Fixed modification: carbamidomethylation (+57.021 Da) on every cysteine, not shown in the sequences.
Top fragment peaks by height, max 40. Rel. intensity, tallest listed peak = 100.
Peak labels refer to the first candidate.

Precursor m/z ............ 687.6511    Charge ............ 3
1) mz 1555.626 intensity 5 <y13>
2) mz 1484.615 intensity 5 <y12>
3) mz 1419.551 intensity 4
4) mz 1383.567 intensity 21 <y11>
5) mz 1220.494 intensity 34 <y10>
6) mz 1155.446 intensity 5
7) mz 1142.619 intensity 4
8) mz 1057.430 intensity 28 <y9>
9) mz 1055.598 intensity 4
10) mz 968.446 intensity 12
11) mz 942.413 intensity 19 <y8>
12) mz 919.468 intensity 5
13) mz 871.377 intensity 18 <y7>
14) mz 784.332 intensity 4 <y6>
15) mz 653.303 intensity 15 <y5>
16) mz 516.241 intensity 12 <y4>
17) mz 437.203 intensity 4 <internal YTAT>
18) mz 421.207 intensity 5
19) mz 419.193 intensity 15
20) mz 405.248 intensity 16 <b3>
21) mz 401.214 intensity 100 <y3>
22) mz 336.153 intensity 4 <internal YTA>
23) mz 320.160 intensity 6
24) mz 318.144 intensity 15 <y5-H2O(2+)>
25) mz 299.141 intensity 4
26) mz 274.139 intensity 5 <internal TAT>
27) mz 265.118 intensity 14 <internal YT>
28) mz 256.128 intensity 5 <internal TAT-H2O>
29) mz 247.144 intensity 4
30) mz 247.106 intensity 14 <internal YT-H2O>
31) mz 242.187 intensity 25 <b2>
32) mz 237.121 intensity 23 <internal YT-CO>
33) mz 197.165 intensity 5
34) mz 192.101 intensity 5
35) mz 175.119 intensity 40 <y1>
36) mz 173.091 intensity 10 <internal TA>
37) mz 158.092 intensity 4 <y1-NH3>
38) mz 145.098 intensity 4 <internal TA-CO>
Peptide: IKYTATYYDASMHDPER
Chance of being right: 99%
PTMs: none | Chemical formula: C91H133N23O30S | Error: +0.3 ppm | Measured neutral mass: 2059.931 Da

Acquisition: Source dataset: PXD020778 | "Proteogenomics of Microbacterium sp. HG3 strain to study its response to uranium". The sample analysed here came from Microbacterium sp. Protein cleavage by trypsin. Which instrument? Q Exactive HF.